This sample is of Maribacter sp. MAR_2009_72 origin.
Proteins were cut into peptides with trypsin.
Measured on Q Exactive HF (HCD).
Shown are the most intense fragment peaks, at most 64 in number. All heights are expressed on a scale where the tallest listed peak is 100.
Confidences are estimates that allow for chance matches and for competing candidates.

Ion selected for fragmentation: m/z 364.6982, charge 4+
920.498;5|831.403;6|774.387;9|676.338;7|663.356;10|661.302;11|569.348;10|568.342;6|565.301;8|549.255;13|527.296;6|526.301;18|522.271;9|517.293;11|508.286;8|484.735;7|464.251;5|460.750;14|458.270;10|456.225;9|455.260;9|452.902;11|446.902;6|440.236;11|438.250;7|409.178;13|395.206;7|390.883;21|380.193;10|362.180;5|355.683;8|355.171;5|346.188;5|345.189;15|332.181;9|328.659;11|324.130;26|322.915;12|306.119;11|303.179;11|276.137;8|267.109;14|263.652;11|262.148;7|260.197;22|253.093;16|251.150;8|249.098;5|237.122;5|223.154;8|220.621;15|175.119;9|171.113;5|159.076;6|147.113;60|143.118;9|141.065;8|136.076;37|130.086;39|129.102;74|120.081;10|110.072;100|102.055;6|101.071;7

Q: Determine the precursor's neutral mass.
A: 1454.764 Da; that is (m/z − 1.00728) times 4.

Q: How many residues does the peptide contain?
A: Peptide length = 13 residues.

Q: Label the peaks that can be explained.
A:
* 102.06 = Imm-E
* 110.07 = Imm-H
* 129.10 = y1-H2O
* 130.09 = y1-NH3
* 141.07 = int(GT-H2O)
* 143.12 = a2
* 147.11 = y1
* 159.08 = int(GT)
* 171.11 = b2
* 223.15 = int(HI-CO)
* 249.10 = int(HE-H2O)
* 251.15 = int(HI)
* 253.09 = int(DH)
* 260.20 = y2
* 263.65 = y4++
* 267.11 = int(HE)
* 324.13 = int(ADH)
* 332.18 = y5++
* 362.18 = int(HEI-H2O)
* 380.19 = int(HEI)
* 390.88 = y10+++
* 395.21 = int(GTVH)
* 452.90 = y12+++
* 460.75 = y8++
* 508.29 = y4-H2O
* 517.29 = y9++
* 526.30 = y4
* 663.36 = y5
* 676.34 = b7-H2O
* 920.50 = y8

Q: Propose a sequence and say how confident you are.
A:
* VADHIGTVHHEIK 0.99

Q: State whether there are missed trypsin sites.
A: No missed cleavages.

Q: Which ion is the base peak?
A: The peak at m/z 110.072 is Imm-H: the immonium ion of histidine.